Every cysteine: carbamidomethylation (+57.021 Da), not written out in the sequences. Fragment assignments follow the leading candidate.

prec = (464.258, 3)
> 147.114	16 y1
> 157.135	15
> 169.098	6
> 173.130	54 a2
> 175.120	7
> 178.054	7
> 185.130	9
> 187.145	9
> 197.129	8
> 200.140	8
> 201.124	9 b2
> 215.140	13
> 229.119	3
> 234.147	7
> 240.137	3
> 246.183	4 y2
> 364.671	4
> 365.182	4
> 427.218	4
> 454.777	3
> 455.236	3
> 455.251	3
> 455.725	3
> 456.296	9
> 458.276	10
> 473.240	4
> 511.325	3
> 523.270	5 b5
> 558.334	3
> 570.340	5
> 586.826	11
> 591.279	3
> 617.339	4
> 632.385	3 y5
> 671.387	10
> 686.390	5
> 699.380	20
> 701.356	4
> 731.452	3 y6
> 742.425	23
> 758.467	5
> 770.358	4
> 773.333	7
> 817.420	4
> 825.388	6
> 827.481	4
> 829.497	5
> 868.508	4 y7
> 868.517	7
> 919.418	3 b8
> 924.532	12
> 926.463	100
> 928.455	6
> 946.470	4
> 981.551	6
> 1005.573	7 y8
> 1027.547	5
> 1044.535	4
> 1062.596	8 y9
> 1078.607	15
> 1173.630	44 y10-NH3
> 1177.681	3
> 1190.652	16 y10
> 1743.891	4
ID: SIQGHHVCLLVK
Probability: 0.99
Protein match: AP-3 complex subunit delta-1 (AP3D1, O14617)
Organism: Homo sapiens
Residues whose order the peaks leave open: S1-I2

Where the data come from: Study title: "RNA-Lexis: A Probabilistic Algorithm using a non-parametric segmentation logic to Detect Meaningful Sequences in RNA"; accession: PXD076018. Derived from Homo sapiens. Protease for the digest: trypsin. Tandem mass spectra were obtained on Orbitrap Exploris 480. These are deconvoluted peaks, so an ion of higher charge, the precursor included, can appear at its 1+ m/z.